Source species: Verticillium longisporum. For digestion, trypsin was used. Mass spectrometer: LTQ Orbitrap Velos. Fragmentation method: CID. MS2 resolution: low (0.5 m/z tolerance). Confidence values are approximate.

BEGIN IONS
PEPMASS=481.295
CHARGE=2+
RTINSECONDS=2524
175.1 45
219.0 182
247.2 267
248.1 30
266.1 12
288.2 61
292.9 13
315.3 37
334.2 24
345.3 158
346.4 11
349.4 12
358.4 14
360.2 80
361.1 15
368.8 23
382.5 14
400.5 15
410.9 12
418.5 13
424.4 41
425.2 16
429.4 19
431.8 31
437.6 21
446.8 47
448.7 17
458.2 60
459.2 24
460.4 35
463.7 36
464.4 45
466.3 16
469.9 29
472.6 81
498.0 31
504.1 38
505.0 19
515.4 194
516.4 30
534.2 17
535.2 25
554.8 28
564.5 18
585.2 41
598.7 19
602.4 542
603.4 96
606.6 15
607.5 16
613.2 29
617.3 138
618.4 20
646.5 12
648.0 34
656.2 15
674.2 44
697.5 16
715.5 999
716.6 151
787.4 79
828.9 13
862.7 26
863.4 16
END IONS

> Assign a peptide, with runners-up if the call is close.
VFISGLGIR (almost certain)

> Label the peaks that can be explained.
y1+ = 175.1 | a2+ = 219.0 | b2+ = 247.2 | y2+ = 288.2 | y3+ = 345.3 | b3+ = 360.2 | b3+ iso1 = 361.1 | y8++ = 431.8 | y4+ = 458.2 | y4+ iso1 = 459.2 | precursor-H2O++ = 472.6 | b5+ = 504.1 | y5+ = 515.4 | y5+ iso1 = 516.4 | y6+ = 602.4 | y6+ iso1 = 603.4 | b6+ = 617.3 | b6+ iso1 = 618.4 | b7+ = 674.2 | y7+ = 715.5 | y7+ iso1 = 716.6 | b8+ = 787.4 | y8+ = 862.7